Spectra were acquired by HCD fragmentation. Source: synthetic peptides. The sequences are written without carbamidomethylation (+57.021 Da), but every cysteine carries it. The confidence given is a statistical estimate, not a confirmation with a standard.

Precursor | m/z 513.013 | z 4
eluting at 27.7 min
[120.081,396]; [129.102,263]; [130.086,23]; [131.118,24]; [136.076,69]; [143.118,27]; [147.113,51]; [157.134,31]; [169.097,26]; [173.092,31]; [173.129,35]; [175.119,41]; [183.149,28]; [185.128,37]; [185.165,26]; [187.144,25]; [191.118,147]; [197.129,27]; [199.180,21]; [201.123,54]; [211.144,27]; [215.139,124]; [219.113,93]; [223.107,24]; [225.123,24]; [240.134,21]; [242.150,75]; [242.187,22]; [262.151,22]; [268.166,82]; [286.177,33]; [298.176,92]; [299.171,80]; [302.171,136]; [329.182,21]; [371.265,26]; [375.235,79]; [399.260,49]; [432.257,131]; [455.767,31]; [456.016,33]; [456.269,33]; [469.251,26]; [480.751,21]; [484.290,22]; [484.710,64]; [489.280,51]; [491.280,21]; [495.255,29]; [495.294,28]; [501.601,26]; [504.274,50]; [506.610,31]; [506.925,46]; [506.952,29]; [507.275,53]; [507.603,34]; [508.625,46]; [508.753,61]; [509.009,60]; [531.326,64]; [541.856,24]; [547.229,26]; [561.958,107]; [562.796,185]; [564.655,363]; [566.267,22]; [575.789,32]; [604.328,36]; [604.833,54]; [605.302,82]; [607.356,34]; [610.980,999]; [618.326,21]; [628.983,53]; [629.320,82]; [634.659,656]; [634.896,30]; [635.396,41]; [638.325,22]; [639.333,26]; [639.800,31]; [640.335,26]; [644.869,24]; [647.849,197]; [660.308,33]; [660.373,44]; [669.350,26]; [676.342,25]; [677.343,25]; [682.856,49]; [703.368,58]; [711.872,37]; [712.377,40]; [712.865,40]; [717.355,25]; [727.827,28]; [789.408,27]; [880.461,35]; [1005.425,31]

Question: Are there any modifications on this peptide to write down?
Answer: No, nothing to report.

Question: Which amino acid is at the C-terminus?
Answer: Arginine, i.e. R.

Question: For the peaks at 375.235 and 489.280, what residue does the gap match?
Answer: The residue matching the gap of 114.045 is asparagine (N), residue mass 114.043.

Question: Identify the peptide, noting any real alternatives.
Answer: FAFYRHNRPGWQNSIR
Match confidence: 98%
Alternative assignments: none

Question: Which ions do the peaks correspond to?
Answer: 120.081: immonium F, 136.076: immonium Y, 175.119: y1, 191.118: a2, 219.113: b2, 375.235: y3, 489.280: y4, 507.603: y12+++, 508.753: prec-NH3++++, 561.958: y13+++, 610.980: y14+++, 634.659: y15+++, 682.856: y11++

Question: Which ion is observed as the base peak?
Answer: mz=610.980; ion=y14+++; description=the last 14 residues (FYRHNRPGWQNSIR), charge 3+